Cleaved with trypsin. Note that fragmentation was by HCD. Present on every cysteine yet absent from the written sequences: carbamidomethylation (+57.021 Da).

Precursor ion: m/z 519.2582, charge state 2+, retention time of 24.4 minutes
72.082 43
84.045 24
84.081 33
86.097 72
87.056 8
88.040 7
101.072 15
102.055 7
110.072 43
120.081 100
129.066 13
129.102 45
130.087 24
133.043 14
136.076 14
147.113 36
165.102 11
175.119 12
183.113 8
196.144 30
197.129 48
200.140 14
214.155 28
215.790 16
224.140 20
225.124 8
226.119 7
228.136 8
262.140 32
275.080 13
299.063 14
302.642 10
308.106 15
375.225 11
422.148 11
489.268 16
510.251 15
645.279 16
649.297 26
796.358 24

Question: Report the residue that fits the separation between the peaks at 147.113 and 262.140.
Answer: A residue mass of 115.027, that of aspartate (D), matches the observed gap of 115.027.

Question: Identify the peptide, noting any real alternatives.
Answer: QLFCNIDK (very strong)

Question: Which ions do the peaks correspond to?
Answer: 84.05 (imm Q-NH3) | 84.08 (imm K-NH3) | 86.10 (imm L/I) | 87.06 (imm N) | 88.04 (imm D) | 101.07 (a1) | 120.08 (imm F) | 129.10 (y1-H2O) | 130.09 (y1-NH3) | 133.04 (imm C(cam)) | 147.11 (y1) | 200.14 (NI-CO internal) | 214.16 (a2) | 224.14 (b2-H2O) | 225.12 (b2-NH3) | 228.14 (NI internal) | 262.14 (y2) | 275.08 (CN internal) | 308.11 (FC internal) | 375.23 (y3) | 422.15 (FCN internal) | 489.27 (y4) | 510.25 (precursor-H2O(2+)) | 645.28 (b5-H2O) | 649.30 (y5) | 796.36 (y6)

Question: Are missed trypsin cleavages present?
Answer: The peptide contains none.

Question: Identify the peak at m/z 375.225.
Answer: That's y3 at m/z 375.225, in other words the last 3 residues (IDK), charge 1+.